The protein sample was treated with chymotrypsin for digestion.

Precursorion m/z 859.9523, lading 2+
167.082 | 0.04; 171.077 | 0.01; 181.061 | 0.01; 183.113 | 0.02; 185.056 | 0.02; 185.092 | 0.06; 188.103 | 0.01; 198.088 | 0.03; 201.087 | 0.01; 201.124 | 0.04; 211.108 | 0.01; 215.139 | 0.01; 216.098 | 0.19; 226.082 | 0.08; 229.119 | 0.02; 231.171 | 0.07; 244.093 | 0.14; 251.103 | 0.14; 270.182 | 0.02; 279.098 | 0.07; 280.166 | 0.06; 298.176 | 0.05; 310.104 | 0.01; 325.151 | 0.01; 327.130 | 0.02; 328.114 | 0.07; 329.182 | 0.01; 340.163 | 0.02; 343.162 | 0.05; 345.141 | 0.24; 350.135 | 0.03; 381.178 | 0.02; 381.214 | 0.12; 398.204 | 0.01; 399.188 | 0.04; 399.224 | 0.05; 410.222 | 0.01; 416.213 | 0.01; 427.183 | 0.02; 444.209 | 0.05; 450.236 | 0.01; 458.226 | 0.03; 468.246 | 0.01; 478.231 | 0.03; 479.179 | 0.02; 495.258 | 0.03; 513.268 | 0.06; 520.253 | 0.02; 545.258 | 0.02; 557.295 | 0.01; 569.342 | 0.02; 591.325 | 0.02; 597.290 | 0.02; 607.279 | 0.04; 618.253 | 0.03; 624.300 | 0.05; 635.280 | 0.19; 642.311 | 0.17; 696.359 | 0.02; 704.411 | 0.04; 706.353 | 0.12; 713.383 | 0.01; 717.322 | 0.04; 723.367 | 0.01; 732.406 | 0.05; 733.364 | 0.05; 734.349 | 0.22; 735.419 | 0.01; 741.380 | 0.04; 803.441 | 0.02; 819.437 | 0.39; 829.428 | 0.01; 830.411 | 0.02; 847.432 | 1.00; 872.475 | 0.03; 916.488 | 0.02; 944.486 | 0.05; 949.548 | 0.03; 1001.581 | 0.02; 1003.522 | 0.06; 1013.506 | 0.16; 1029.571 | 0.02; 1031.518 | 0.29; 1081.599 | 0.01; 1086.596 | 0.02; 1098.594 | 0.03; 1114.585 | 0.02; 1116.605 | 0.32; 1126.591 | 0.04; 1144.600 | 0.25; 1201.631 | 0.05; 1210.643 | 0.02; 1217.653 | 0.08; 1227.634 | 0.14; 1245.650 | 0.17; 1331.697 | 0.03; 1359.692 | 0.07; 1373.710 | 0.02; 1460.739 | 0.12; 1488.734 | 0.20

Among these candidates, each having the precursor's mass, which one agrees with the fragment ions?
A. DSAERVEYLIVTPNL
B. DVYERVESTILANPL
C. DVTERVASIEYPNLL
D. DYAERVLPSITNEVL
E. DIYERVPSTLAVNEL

DYAERVLPSITNEVL, listed as D. The counts of b and y ions that match are 0 for A, 0 for B, 0 for C, 14 for D and 2 for E.

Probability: 99%
Fragment assignments: 167.082 internal-PS-H2O | 183.113 internal-SI-H2O | 185.092 internal-PS | 188.103 internal-TN-CO | 198.088 internal-TN-H2O | 201.087 internal-AE | 201.124 internal-SI | 211.108 internal-EV-H2O | 215.139 internal-IT | 216.098 internal-TN | 226.082 internal-NE-H2O | 229.119 internal-EV | 231.171 y2 | 244.093 internal-NE | 251.103 a2 | 279.098 b2 | 280.166 internal-LPS-H2O | 298.176 internal-LPS | 325.151 internal-NEV-H2O | 327.130 internal-TNE-H2O | 329.182 internal-ITN | 343.162 internal-NEV | 345.141 internal-TNE | 350.135 b3 | 399.224 internal-PSIT | 416.213 internal-SITN | 444.209 internal-TNEV | 458.226 internal-ITNE | 479.179 b4 | 513.268 internal-PSITN | 520.253 internal-YAER | 557.295 y5-H2O | 618.253 b5-NH3 | 635.280 b5 | 642.311 internal-PSITNE | 706.353 a6 | 717.322 b6-NH3 | 734.349 b6 | 819.437 a7 | 829.428 b7-H2O | 830.411 b7-NH3 | 847.432 b7 | 872.475 y8 | 916.488 a8 | 944.486 b8 | 1003.522 a9 | 1013.506 b9-H2O | 1031.518 b9 | 1116.605 a10 | 1126.591 b10-H2O | 1144.600 b10 | 1217.653 a11 | 1227.634 b11-H2O | 1245.650 b11 | 1331.697 a12 | 1359.692 b12 | 1460.739 a13 | 1488.734 b13